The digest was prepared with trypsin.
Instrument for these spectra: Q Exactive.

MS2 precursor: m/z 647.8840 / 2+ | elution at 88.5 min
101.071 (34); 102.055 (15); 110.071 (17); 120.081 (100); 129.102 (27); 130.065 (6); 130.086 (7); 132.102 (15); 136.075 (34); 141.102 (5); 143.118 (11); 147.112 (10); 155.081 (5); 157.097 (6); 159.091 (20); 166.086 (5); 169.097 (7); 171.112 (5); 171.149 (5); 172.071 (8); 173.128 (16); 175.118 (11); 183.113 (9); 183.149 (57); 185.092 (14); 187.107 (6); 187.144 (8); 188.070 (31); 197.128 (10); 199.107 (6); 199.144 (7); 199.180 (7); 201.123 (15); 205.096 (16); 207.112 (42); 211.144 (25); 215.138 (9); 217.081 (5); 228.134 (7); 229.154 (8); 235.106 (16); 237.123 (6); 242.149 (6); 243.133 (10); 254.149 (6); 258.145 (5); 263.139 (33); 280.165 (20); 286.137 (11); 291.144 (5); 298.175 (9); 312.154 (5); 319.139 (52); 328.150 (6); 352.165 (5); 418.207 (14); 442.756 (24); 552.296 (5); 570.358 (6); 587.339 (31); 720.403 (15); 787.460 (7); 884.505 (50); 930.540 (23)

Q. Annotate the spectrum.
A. {"884.51": "y8", "587.34": "y5", "129.10": "y1-H2O", "442.76": "y8^2", "280.17": "b3-H2O", "173.13": "a2", "102.06": "immonium E", "201.12": "b2", "147.11": "y1", "298.18": "b3", "183.11": "b2-H2O", "787.46": "y7", "130.09": "y1-NH3"}

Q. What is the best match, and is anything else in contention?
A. {"LSPLPSIPETIK": "firm, 99%"}